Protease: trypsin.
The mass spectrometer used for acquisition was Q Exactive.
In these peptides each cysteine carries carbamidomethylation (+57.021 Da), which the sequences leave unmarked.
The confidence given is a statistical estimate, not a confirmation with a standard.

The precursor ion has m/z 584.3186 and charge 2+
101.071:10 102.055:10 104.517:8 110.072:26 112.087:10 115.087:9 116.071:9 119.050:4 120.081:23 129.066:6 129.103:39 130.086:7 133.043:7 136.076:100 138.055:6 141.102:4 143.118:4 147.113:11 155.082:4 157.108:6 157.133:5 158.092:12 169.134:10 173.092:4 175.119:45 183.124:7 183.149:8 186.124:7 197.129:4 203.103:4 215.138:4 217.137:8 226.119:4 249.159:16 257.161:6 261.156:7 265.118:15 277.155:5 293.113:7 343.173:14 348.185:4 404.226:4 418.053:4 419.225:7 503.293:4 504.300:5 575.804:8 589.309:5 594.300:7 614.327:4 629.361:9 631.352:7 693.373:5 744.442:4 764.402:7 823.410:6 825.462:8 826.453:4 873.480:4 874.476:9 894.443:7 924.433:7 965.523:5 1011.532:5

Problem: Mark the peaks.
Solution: 175.119: y1 +R, 825.462: y7, 1011.532: y9 +AD, 343.173: b3 +RAD, 589.309: b5 +VF, 823.410: b7 +YA, 894.443: b8 +A, 157.108: y1-H2O, 158.092: y1-NH3, 257.161: y2-NH3, 575.804: precursor-NH3^2, 112.087: imm. R-NH3, 120.081: imm. F, 136.076: imm. Y

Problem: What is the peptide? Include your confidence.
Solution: RADVFYAAVR (confidence 99%)